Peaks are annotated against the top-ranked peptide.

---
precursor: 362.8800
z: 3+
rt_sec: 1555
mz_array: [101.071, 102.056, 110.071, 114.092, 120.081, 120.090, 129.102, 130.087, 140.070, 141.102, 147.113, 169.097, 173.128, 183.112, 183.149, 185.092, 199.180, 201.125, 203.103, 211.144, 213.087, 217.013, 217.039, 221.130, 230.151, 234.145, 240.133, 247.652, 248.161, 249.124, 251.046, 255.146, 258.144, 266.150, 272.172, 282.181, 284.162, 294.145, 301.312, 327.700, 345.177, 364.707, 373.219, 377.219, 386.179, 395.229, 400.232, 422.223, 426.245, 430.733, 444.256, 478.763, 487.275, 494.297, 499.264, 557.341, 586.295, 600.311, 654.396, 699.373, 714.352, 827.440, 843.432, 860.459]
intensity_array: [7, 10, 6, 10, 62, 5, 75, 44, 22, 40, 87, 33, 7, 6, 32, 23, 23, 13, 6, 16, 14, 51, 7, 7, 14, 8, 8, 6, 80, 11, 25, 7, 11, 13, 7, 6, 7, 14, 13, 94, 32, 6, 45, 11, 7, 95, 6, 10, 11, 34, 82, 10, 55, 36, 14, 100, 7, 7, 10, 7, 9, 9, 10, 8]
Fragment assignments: 101.071: Imm-Q | 129.102: y1-H2O | 130.087: y1-NH3 | 147.113: y1 | 199.180: a2 | 258.144: y2-NH3 | 345.177: y3-NH3 | 364.707: y6-NH3++ | 373.219: y6++ | 386.179: internal DNR | 422.223: y7-NH3++ | 430.733: y7++ | 478.763: y8-NH3++ | 487.275: y8++ | 499.264: internal LDNR | 843.432: y7-NH3 | 860.459: y7
Assignment: ILDNRISQK
Confidence: 0.99
Other possibilities: none close
Molecular formula: C46H83N15O15 | Theoretical neutral mass: 1085.6193 Da | Error: -1.0 ppm | Explained intensity: 31% | Bond coverage: 4 of 8 | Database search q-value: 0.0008 | Taxon: Mus musculus | Observed mass: 1085.618 Da | Residues whose order the peaks leave open: N4-Q8
Probably mixed in: APLATPR, 2+, precursor 363.22. Ions: 169.097: b2 | 272.172: y2 | 282.181: b3 | 444.256: y4 | 557.341: y5 | 654.396: y6

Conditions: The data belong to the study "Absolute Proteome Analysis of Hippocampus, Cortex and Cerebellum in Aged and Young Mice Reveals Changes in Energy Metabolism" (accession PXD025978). The sample material stems from Mus musculus. Protease used: trypsin. These are HCD spectra acquired on Q Exactive HF.